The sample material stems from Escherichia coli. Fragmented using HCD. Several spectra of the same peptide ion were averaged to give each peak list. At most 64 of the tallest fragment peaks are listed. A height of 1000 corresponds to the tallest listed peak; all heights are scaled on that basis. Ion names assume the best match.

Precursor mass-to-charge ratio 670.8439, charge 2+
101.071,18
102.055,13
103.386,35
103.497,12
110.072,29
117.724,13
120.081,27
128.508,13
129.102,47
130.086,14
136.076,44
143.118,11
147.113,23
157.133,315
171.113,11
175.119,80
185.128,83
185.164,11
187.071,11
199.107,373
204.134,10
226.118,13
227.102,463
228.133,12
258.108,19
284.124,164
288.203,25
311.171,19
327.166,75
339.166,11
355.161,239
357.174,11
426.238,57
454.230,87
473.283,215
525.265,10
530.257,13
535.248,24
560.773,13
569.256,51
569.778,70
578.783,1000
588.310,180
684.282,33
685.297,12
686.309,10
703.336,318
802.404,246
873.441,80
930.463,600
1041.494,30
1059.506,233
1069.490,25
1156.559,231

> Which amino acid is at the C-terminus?
The residue is arginine (R).

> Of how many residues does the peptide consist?
13 residues.

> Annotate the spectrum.
  175.119 y1
  288.203 y2
  473.283 y4
  588.310 y5
  703.336 y6
  802.404 y7
  873.441 y8
  930.463 y9
  1059.506 y10
  530.257 y10 2+
  1156.559 y11
  578.783 y11 2+
  185.128 b2
  686.309 y6-NH3
  1041.494 y10-H2O
  569.778 y11-H2O 2+
  157.133 a2
  143.118 internal AV-CO
  171.113 internal AV
  187.071 internal EG
  199.107 internal PE-CO
  227.102 internal PE
  228.133 internal GAV
  258.108 internal EGA
  284.124 internal PEG
  355.161 internal PEGA
  357.174 internal EGAV
  454.230 internal PEGAV
  569.256 internal PEGAVD
  101.071 immonium Q
  102.055 immonium E

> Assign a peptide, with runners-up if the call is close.
AIPEGAVDN(+0.98)GQLR
Estimated confidence: 0.99

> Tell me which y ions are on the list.
y1, y2, y4, y5, y6, y7, y8, y9, y10 and y11.